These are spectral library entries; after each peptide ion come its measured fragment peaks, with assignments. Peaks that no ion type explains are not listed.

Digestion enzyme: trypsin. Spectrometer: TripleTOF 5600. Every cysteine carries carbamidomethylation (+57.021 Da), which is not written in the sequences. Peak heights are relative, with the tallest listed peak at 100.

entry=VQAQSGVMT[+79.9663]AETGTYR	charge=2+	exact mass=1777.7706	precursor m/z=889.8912
peak|m/z|intensità|assegnazione
1|175.120|1|y1
2|200.102|1|int(QA)
3|211.108|3|b2-NH3
4|228.135|8|b2
5|287.134|1|int(AQS)
6|299.173|6|b3
7|328.161|2|int(QAQ)
8|338.185|3|y2
9|427.231|3|b4
10|439.227|2|y3
11|496.255|7|y4
12|514.263|3|b5
13|571.284|2|b6
14|597.300|9|y5
15|653.325|2|b7-NH3
16|670.356|3|b7
17|726.341|11|y6
18|797.375|7|y7
19|801.398|3|b8
20|880.417|9|y8-H3PO4
21|978.389|4|y8
22|1011.458|12|y9-H3PO4
23|1109.432|9|y9
24|1110.536|3|y10-H3PO4
25|1167.542|7|y11-H3PO4
26|1182.468|2|b11
27|1208.495|3|y10
28|1254.580|11|y12-H3PO4
29|1265.516|6|y11
30|1352.553|8|y12
31|1382.627|2|y13-H3PO4
32|1453.669|8|y14-H3PO4
33|1463.592|2|y13-NH3
34|1551.645|12|y14
35|1778.780|100|precursor
Conf.: 99%